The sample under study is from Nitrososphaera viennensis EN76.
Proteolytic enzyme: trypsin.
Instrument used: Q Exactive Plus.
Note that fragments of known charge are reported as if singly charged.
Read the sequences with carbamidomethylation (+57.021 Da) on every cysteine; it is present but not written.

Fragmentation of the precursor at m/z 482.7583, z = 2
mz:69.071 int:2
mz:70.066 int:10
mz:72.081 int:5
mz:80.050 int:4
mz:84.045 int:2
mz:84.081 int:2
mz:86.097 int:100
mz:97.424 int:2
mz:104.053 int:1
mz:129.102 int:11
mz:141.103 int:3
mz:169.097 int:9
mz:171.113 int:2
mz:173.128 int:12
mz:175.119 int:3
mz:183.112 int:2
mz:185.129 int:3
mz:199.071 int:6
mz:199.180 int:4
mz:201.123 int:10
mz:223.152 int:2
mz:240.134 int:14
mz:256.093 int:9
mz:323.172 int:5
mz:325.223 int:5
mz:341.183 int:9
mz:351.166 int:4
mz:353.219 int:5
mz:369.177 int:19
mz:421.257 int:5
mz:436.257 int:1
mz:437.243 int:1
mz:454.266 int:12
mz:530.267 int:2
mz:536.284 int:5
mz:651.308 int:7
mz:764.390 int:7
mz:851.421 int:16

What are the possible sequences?
1. ISLDDFVR [0.99]

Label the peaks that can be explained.
72.081 V immonium, 86.097 L/I immonium, 173.128 a2, 175.119 y1, 183.112 b2-H2O, 201.123 b2, 421.257 y3, 536.284 y4, 651.308 y5, 764.390 y6, 851.421 y7